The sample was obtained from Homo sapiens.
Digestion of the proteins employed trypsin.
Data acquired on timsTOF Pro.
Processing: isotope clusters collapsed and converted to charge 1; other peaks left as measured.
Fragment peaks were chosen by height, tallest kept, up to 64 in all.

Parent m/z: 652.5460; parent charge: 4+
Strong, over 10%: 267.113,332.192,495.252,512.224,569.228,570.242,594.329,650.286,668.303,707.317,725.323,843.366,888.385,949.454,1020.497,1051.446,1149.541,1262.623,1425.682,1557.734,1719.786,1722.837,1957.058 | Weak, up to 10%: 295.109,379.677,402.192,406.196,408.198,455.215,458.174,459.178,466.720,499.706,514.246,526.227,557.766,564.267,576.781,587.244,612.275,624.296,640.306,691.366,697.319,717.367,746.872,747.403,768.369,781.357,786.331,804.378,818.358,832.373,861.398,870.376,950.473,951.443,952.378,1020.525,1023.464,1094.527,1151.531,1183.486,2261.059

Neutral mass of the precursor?
Take the m/z, subtract 1.00728, multiply what remains by 4, and you get 2606.155 Da.

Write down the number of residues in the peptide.
Its length is 23 residues.

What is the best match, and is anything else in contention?
  GDHTTGVGYYMYIEASHMVYGQK, probability 99%

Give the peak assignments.
295.109 → int YM
332.192 → y3
406.196 → int YIE
408.198 → int MYI
458.174 → int YYM
466.720 → y8-NH3²⁺
495.252 → y4
526.227 → b10²⁺
569.228 → b6
594.329 → y5
640.306 → a7
650.286 → b7-H2O
668.303 → b7
707.317 → b8-H2O
725.323 → b8
870.376 → b9-H2O
888.385 → b9
949.454 → y8
1020.497 → y9
1051.446 → b10
1149.541 → y10
1262.623 → y11
1425.682 → y12
1719.786 → y14

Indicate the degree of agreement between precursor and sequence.
-0.8 ppm, based on a calculated m/z of 652.5465.

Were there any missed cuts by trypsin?
Zero.